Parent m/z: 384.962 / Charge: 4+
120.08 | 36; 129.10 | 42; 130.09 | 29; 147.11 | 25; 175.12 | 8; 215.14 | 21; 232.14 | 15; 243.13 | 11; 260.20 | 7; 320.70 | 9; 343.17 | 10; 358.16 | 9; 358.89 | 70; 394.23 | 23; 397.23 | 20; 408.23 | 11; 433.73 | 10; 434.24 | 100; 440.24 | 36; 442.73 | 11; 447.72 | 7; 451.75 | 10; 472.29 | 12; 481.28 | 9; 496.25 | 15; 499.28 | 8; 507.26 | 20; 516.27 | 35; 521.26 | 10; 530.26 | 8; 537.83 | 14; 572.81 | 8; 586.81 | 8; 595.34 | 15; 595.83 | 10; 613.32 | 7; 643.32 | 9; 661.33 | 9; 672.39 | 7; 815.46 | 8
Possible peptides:
1. LEDIRFPM[+57.0215]AFIK, doubtful, 30%
2. [+57.0215]-LEDIRFPMAFIK, doubtful, 5%
The peaks do not settle the modification site.
Precursor neutral mass: 1535.819 Da
Peak labels, taking the likeliest candidate: 147.11 [y1], 260.20 [y2], 243.13 [b2], 358.16 [b3], 530.26 [b8++], 129.10 [y1-H2O], 130.09 [y1-NH3], 521.26 [b8-H2O++], 215.14 [a2], 120.08 [immonium F]

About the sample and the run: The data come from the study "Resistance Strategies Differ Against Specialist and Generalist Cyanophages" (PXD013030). Proteins were subjected to digestion with trypsin. MS2 spectra: HCD, acquired on Q Exactive.